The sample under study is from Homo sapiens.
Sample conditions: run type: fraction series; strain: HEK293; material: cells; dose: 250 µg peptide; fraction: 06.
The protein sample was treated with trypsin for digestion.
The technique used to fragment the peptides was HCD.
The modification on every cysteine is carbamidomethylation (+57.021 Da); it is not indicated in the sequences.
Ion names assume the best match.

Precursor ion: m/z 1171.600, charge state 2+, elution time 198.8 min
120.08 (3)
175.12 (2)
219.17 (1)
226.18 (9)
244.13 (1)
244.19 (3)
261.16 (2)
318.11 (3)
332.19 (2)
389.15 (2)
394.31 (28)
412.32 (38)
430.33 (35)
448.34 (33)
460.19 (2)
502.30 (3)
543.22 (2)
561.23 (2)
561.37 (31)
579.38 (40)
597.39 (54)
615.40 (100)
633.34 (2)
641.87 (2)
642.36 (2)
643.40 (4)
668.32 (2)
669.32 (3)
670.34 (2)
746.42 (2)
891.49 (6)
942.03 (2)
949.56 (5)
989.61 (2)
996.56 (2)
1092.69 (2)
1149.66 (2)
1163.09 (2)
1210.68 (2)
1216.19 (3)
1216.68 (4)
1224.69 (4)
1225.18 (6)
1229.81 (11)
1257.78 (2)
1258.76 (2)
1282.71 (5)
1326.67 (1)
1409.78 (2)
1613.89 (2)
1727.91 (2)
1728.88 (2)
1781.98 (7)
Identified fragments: 261.16 is y3 | 332.19 is y4 | 502.30 is y6 | 633.34 is y7 | 746.42 is y8 | 996.56 is y10 | 1210.68 is y12 | 1409.78 is y14 | 1613.89 is y16 | 1781.98 is y18 | 891.49 is y18(2+) | 942.03 is y19(2+) | 318.11 is b3 | 389.15 is b4 | 460.19 is b5 | 561.23 is b6 | 244.13 is y3-NH3 | 543.22 is b6-H2O | 1163.09 is prec-NH3(2+) | 120.08 is Imm-F
Putative peptide: GEMAATPAGFAQLTHLLMGLAGGK
Assignment confidence: good, 90%
PTMs: none | Formula: C103H168N28O30S2 | Protein: Protein deacetylase HDAC6 (HDAC6, Q9UBN7) | Position in protein: 354-377 | Order not shown by the fragments: G1-M3, P7-A8, G9-F10, A11-Q12, L13-T14, H15-L16, G19-L20, G22-K24